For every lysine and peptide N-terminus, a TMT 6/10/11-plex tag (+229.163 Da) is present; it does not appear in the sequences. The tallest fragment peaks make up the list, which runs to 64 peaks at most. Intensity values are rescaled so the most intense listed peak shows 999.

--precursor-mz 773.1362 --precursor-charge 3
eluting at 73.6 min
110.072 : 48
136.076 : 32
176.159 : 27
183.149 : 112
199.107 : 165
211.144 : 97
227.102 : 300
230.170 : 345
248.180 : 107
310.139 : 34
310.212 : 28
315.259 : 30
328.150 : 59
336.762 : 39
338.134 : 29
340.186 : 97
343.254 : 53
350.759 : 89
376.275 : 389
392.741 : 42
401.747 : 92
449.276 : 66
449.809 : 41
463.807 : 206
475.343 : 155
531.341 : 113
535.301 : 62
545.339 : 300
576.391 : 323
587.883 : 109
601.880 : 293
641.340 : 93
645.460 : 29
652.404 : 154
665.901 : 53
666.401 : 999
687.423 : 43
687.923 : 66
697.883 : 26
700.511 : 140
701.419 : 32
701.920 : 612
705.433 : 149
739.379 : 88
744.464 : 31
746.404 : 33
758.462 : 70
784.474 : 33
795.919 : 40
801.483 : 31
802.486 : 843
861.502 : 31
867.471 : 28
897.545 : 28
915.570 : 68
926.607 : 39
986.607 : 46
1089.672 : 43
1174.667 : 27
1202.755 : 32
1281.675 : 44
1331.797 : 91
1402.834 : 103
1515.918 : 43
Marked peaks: 376.275 y1; 475.343 y2; 576.391 y3; 705.433 y4; 802.486 y5; 401.747 y5++; 915.570 y6; 986.607 y7; 343.254 b1; 700.511 b2; 350.759 b2++; 926.607 b4; 463.807 b4++; 1089.672 b5; 545.339 b5++; 1202.755 b6; 601.880 b6++; 1331.797 b7; 666.401 b7++; 1402.834 b8; 701.920 b8++; 1515.918 b9; 758.462 b9++; 687.423 y4-H2O; 784.474 y5-H2O; 392.741 y5-H2O++; 315.259 a1; 183.149 int. LP-CO; 199.107 int. PE-CO; 211.144 int. LP; 227.102 int. PE; 310.139 int. PET-H2O; 328.150 int. PET; 340.186 int. LPE; 136.076 imm Y; 230.170 whole tag
First choice: LKPEYLEALPETVK
How sure: 99%
PTMs: only the fixed ones; Explained intensity: 81%; Backbone bonds with an ion: 12 of 13; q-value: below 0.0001; From protein: Glutathione S-transferase (F6Z2I7); Taxon: Equus caballus; Measured neutral mass: 2316.387 Da; Residues whose order the peaks leave open: P3-E4

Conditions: The sample was obtained from Equus caballus. Experimental condition: strain: Warmblood; material: gluteus medius muscle; mixed groups: myofibrillar myopathy and control horses in one TMT10 set; extract: RIPA buffer protein extract, tryptic peptides. Protein cleavage by trypsin. Instrument: Q Exactive HF.